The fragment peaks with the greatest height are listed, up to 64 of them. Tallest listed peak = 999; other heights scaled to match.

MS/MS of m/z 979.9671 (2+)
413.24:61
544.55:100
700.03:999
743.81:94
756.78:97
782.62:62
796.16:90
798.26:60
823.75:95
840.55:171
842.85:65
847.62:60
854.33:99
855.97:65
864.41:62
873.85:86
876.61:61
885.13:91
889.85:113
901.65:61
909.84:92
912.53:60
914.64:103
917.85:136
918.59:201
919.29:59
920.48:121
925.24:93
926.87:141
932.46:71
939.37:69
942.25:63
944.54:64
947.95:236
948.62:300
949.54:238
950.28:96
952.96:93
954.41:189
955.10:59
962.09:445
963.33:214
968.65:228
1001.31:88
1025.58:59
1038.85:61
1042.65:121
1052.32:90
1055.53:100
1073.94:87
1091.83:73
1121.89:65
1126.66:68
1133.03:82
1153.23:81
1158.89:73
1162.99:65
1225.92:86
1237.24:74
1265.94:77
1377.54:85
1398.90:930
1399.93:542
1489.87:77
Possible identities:
1) LPFLGEFISQDAM[Oxidation]M[Oxidation]AEK - 60%
2) anything else - 40%
Measured neutral mass: 1957.920 Da
Explained peaks:
* 1042.65 = y9
* 914.64 = y16-H2O++

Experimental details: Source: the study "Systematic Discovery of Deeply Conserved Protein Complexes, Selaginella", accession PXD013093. Source organism: Selaginella moellendorffii. Experimental condition: run type: fraction series; material: green tissue; extract: native protein extract, size exclusion chromatography; fraction: SEC fraction 03. Digest: trypsin. The peptides were measured on Orbitrap Fusion Lumos. Fragment tolerance: 0.5 m/z.